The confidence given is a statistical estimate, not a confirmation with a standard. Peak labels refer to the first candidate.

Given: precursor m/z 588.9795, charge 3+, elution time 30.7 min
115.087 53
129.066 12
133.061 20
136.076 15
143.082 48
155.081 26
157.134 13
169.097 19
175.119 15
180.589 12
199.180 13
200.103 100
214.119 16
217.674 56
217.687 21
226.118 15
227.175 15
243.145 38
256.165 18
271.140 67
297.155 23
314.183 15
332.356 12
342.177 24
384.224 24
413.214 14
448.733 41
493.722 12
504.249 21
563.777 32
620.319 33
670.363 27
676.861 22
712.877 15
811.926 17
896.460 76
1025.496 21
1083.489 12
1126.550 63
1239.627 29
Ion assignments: y1 +R at 175.119; y5 at 670.363; y7 +PE at 896.460; y7++ at 448.733; y8 +E at 1025.496; y9 +T at 1126.550; y9++ at 563.777; y10 +I at 1239.627; y10++ at 620.319; y11++ +I at 676.861; y15++ at 811.926; b2 +AA at 143.082; b3 +G at 200.103; b4 +A at 271.140; b5 +A at 342.177; b6 +A at 413.214; y8-H2O++ at 504.249; a2 at 115.087; a4 at 243.145; a5 at 314.183; int AG at 129.066; int II-CO at 199.180; int AAA at 214.119; int II at 227.175; int AAI at 256.165
Peptide candidates:
1. AAGAAAIITEPEHTKER - secure
Elemental formula: C75H125N23O26; Theoretical neutral mass: 1763.9166 Da; Bonds covered: 11 of 16; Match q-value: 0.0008; Protein's organism: Mus musculus

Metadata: The sample derives from Mus musculus. The study maps the proximity interactome of EML1, a gene linked to subcortical heterotopia, and how it changes with the heterotopia-associated T243A mutation. Neuro2A cells expressing BioID-tagged wild-type EML1 or EML1 T243A, or untransfected control cells, were labelled with biotin, and biotinylated proteins were enriched on streptavidin and identified by LC-MS/MS in three independent sets. enzyme=trypsin. Spectra were acquired by HCD fragmentation; the instrument was Q Exactive.